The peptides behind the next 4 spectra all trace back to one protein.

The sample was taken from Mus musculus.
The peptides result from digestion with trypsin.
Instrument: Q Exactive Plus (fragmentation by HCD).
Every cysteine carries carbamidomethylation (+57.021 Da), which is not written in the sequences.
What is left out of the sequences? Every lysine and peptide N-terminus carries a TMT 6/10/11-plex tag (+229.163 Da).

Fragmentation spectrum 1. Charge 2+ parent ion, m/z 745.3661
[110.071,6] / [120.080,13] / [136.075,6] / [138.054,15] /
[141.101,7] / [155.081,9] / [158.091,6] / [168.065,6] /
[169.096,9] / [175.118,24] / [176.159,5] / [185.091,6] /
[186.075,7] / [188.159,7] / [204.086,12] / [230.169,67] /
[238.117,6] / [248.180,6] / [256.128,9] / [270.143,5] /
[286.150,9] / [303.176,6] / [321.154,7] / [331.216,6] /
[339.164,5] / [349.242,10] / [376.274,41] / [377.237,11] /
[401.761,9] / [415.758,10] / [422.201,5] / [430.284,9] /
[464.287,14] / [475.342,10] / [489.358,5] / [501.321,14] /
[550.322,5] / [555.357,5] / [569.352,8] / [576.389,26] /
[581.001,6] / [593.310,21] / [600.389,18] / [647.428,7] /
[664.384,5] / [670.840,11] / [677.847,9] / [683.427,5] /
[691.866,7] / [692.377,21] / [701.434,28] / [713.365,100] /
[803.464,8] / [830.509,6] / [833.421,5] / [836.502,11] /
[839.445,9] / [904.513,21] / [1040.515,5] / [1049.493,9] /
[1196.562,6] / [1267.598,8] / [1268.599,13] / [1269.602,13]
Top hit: FSEVFSNM(ox)QR
How sure: very strong, 99%
Identified fragments:
y1	175.118
y2	303.176
b1	377.237
b3	593.310
b4	692.377
b5	839.445
b7	1040.515
y1-NH3	158.091
y2-NH3	286.150
y7-CH4SO	833.421
y9-CH4SO	1049.493
a1	349.242
a4	664.384
prec-CH4SO++	713.365
immonium F	120.080
intact tag	230.169

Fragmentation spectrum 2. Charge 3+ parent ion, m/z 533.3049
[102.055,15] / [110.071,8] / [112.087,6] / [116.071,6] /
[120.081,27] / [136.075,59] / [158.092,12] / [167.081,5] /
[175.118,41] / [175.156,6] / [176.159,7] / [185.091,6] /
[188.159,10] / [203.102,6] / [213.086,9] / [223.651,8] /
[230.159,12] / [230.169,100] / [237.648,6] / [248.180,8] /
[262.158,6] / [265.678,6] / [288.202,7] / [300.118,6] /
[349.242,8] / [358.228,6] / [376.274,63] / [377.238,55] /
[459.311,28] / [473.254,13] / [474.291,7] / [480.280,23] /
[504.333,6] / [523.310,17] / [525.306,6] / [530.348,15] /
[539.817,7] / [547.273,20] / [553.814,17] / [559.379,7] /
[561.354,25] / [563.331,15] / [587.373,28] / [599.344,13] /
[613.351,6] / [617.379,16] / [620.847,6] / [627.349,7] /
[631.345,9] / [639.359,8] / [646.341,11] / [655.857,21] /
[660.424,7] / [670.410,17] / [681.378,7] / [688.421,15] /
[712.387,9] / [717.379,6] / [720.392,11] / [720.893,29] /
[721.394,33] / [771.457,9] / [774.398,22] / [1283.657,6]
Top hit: QDKEFFGLR
How sure: very strong, 99%
Identified fragments:
y1	175.118
y2	288.202
y5	639.359
y7++	563.331
y8++	620.847
b1	358.228
b2	473.254
b4++	480.280
b5++	553.814
b6++	627.349
b7++	655.857
y1-NH3	158.092
immonium E	102.055
immonium R-NH3	112.087
immonium F	120.081
intact tag	230.169

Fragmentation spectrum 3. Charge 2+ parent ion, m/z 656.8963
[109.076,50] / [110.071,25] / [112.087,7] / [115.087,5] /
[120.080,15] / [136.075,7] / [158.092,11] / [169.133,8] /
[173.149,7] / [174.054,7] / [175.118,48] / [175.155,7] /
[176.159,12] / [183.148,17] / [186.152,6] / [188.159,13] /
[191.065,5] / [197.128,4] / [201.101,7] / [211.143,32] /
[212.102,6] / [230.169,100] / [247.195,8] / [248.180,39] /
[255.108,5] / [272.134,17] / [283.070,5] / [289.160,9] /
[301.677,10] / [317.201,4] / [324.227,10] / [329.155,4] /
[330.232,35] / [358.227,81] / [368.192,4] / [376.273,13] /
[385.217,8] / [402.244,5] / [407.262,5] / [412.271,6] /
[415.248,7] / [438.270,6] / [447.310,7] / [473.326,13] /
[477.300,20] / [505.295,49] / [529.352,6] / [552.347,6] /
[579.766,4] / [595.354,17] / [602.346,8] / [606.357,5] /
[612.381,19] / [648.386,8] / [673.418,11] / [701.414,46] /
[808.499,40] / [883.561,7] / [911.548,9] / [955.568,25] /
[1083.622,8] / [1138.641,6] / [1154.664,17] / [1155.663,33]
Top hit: QFPVPLINR
How sure: very strong, 99%
Identified fragments:
y1	175.118
y2	289.160
y3	402.244
y5	612.381
y7	808.499
y8	955.568
b1	358.227
b2	505.295
b3	602.346
b4	701.414
b6	911.548
y1-NH3	158.092
y2-NH3	272.134
y3-NH3	385.217
y5-NH3	595.354
a1	330.232
a2	477.300
a4	673.418
a6	883.561
prec-NH3++	648.386
internal-PV-CO	169.133
internal-PL-CO	183.148
internal-PV	197.128
internal-PL	211.143
internal-PLI	324.227
internal-PVPL	407.262
internal-PLIN	438.270
immonium R-NH3	112.087
immonium F	120.080
intact tag	230.169

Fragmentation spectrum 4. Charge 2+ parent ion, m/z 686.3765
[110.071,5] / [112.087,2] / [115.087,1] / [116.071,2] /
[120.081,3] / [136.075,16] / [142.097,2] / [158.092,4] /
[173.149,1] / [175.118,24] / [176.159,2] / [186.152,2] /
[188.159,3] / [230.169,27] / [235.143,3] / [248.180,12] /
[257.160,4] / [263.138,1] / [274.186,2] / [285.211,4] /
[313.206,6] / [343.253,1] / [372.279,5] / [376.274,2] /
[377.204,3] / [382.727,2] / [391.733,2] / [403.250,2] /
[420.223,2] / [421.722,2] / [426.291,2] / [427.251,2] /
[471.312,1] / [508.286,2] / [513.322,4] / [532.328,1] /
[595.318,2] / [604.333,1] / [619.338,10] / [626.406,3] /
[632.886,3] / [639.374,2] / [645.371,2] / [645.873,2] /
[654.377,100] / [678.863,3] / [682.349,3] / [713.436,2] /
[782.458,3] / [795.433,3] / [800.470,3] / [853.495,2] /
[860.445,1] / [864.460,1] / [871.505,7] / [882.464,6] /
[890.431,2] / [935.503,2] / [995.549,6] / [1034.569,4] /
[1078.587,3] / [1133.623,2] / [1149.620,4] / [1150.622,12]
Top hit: M(ox)LSISSAYVR
How sure: very strong, 99%
Identified fragments:
y1	175.118
y2	274.186
y4	508.286
y5	595.318
y6	682.349
y7	795.433
y8	882.464
y9	995.549
b1	377.204
b6	864.460
b7	935.503
y1-NH3	158.092
y2-NH3	257.160
y3-NH3	420.223
b2-CH4SO	426.291
b3-CH4SO	513.322
b4-CH4SO	626.406
b5-CH4SO	713.436
b6-CH4SO	800.470
b7-CH4SO	871.505
b8-CH4SO	1034.569
prec-CH4SO++	654.377
immonium R-NH3	112.087
immonium Y	136.075
intact tag	230.169

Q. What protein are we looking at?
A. E3 ubiquitin-protein ligase RNF213 (Rnf213, E9Q555).